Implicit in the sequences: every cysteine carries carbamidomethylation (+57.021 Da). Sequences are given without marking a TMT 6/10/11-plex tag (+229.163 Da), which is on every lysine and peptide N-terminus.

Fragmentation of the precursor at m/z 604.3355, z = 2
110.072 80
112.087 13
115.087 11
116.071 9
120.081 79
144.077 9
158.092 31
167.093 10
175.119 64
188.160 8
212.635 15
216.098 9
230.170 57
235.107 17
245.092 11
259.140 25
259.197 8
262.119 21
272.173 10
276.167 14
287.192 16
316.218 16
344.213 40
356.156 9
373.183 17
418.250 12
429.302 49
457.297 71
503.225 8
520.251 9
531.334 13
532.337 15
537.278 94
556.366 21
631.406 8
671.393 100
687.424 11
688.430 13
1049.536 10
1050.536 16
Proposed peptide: GGIVDFNTR [high]
Modified residues: only the fixed ones | Molecular formula: C50[13C]4H87N14[15N]O16 | Precursor mass error: +0.4 ppm | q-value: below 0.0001 | Taxon: Drosophila melanogaster | Neutral mass: 1206.656 Da
Ion assignments:
110.072 80 none
112.087 13 immonium R-NH3
115.087 11 none
116.071 9 none
120.081 79 immonium F
144.077 9 none
158.092 31 y1-NH3
167.093 10 none
175.119 64 y1
188.160 8 none
212.635 15 none
216.098 9 internal NT
230.170 57 cleaved tag
235.107 17 none
245.092 11 none
259.140 25 y2-NH3
259.197 8 a1
262.119 21 internal FN
272.173 10 none
276.167 14 y2
287.192 16 b1
316.218 16 a2
344.213 40 b2
356.156 9 none
373.183 17 y3-NH3
418.250 12 none
429.302 49 a3
457.297 71 b3
503.225 8 none
520.251 9 y4-NH3
531.334 13 none
532.337 15 none
537.278 94 y4
556.366 21 b4
631.406 8 none
671.393 100 b5
687.424 11 none
688.430 13 none
1049.536 10 none
1050.536 16 none

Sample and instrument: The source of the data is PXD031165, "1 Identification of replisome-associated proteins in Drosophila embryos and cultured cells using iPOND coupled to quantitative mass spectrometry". The material is from Drosophila melanogaster. Proteolysis was carried out with trypsin. Fragmentation type: HCD.